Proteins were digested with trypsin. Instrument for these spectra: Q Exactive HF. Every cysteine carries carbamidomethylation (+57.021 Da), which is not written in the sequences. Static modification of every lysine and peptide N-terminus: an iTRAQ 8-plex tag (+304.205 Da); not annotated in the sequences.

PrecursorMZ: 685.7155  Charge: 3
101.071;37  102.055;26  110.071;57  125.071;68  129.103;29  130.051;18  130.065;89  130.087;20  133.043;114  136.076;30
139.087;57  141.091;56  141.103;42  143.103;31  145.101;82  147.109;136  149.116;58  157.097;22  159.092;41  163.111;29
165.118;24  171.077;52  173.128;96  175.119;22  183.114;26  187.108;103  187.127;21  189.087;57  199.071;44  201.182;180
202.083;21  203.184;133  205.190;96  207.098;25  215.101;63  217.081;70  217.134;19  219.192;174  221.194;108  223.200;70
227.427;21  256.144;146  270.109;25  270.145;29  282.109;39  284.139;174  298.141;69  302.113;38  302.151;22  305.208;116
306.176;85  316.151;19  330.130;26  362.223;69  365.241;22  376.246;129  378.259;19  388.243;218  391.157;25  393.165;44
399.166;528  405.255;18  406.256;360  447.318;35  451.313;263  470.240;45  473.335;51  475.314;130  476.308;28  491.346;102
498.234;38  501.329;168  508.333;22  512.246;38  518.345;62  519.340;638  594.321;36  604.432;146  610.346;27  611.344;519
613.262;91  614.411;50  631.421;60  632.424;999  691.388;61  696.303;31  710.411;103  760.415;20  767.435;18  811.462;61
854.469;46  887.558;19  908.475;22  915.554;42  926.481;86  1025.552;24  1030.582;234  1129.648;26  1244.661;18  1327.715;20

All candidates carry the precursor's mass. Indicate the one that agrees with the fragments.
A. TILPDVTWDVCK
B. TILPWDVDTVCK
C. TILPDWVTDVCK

Answer B: TILPWDVDTVCK. A count of matched b and y ions gives 7 for A, 14 for B and 11 for C.

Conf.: very strong, 99%
Explained peaks: 451.313 [y1], 611.344 [y2], 306.176 [y2^2+], 710.411 [y3], 811.462 [y4], 926.481 [y5], 1025.552 [y6], 406.256 [b1], 519.340 [b2], 632.424 [b3], 915.554 [b5], 1030.582 [b6], 1129.648 [b7], 1244.661 [b8], 594.321 [y2-17], 908.475 [y5-18], 501.329 [b2-18], 614.411 [b3-18], 1327.715 [b9-18], 378.259 [a1], 491.346 [a2], 604.432 [a3], 887.558 [a5], 187.108 [internal DV-28], 189.087 [internal DT-28], 199.071 [internal DT-18], 215.101 [internal DV], 217.081 [internal DT], 256.144 [internal PW-28], 284.139 [internal PW], 302.113 [internal WD], 330.130 [internal DVD], 399.166 [internal PWD], 498.234 [internal PWDV], 512.246 [internal LPWD], 133.043 [C(cam) immonium], 159.092 [W immonium], 305.208 [tag ion]